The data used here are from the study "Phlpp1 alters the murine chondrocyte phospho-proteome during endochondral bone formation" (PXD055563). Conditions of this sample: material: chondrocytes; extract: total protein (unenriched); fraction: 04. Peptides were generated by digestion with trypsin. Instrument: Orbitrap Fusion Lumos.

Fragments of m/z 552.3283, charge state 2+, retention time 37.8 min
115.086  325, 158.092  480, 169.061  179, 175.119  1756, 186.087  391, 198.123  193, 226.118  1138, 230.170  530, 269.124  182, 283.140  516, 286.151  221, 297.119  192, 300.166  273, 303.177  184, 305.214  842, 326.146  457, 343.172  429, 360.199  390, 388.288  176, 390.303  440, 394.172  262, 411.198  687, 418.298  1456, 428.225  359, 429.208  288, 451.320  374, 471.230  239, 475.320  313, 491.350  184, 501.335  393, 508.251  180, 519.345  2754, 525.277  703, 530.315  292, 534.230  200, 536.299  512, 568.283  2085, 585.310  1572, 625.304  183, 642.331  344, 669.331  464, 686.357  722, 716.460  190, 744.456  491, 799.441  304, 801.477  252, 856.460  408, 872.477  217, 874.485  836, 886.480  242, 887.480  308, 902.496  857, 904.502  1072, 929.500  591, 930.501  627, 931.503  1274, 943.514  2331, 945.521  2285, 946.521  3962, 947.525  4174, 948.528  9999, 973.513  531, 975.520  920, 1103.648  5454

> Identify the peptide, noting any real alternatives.
[TMTpro]-LTPQGQR, 0.99

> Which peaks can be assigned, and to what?
158.092 y1-NH3
175.119 y1
283.140 internal PQG
286.151 y2-NH3
303.177 y2
305.214 intact tag
343.172 y3-NH3
360.199 y3
390.303 a1
411.198 internal PQGQ
418.298 b1
471.230 y4-NH3
491.350 a2
501.335 b2-H2O
519.345 b2
568.283 y5-NH3
585.310 y5
669.331 y6-NH3
686.357 y6
716.460 a4
744.456 b4
801.477 b5
1103.648 precursor

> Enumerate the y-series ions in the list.
y1, y2, y3, y5 and y6.

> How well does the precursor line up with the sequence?
theoretical_mz=552.3282; error=+0.1 ppm.